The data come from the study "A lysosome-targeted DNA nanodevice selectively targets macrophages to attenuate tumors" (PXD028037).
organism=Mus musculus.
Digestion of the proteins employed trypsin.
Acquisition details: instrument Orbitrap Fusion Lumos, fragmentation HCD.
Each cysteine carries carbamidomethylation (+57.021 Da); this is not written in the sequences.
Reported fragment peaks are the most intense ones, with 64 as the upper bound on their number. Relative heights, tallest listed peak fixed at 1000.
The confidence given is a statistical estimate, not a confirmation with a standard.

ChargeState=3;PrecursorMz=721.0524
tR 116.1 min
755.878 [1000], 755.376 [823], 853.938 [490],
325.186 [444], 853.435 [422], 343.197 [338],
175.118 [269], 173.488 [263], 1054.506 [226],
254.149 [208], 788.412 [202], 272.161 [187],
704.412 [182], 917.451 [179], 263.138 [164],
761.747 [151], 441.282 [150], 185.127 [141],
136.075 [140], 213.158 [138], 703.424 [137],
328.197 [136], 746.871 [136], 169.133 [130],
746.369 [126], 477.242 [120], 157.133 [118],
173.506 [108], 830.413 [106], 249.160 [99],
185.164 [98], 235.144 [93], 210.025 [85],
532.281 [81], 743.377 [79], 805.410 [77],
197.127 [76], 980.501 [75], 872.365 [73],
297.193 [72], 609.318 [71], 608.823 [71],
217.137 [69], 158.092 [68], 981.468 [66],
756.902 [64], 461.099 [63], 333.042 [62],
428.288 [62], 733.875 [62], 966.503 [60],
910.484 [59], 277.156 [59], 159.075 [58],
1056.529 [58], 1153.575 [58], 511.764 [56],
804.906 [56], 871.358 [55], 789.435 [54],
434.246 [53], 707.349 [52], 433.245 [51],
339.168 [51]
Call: ALSAIPVPSATVHSSPSWTPR (prob. 0.99)
PTMs: none; Chemical formula: C97H153N27O29; Calculated mass: 2160.1328 Da; Matched intensity: 61%; Backbone bonds with an ion: 12 of 20; Source protein: Interferon activated gene 207 (Ifi207, E9Q3L4); Location: 753-773; Order not shown by the fragments: A1-L2, P8-T11, P16-P20
Marked peaks:
755.878 [1000] <y_14^2 13C>, 755.376 [823] <y_14^2>, 853.938 [490] <y_16^2 13C>,
325.186 [444] <b_4-H2O>, 853.435 [422] <y_16^2>, 343.197 [338] <b_4>,
175.118 [269] <y_1>, 173.488 [263] <unassigned>, 1054.506 [226] <y_9>,
254.149 [208] <b_3-H2O>, 788.412 [202] <unassigned>, 272.161 [187] <b_3>,
704.412 [182] <unassigned>, 917.451 [179] <y_8>, 263.138 [164] <unassigned>,
761.747 [151] <unassigned>, 441.282 [150] <unassigned>, 185.127 [141] <b_2>,
136.075 [140] <unassigned>, 213.158 [138] <unassigned>, 703.424 [137] <unassigned>,
328.197 [136] <unassigned>, 746.871 [136] <y_14-NH3^2>, 169.133 [130] <int. PV-CO>,
746.369 [126] <y_14-H2O^2>, 477.242 [120] <unassigned>, 157.133 [118] <a_2>,
173.506 [108] <unassigned>, 830.413 [106] <y_7>, 249.160 [99] <unassigned>,
185.164 [98] <unassigned>, 235.144 [93] <unassigned>, 210.025 [85] <unassigned>,
532.281 [81] <unassigned>, 743.377 [79] <y_6>, 805.410 [77] <y_15^2 13C>,
197.127 [76] <int. PV>, 980.501 [75] <y_19-NH3^2>, 872.365 [73] <unassigned>,
297.193 [72] <unassigned>, 609.318 [71] <unassigned>, 608.823 [71] <unassigned>,
217.137 [69] <unassigned>, 158.092 [68] <y_1-NH3>, 981.468 [66] <unassigned>,
756.902 [64] <unassigned>, 461.099 [63] <unassigned>, 333.042 [62] <unassigned>,
428.288 [62] <unassigned>, 733.875 [62] <unassigned>, 966.503 [60] <unassigned>,
910.484 [59] <unassigned>, 277.156 [59] <unassigned>, 159.075 [58] <int. SA>,
1056.529 [58] <unassigned>, 1153.575 [58] <y_10>, 511.764 [56] <unassigned>,
804.906 [56] <y_15^2>, 871.358 [55] <unassigned>, 789.435 [54] <unassigned>,
434.246 [53] <unassigned>, 707.349 [52] <unassigned>, 433.245 [51] <unassigned>,
339.168 [51] <unassigned>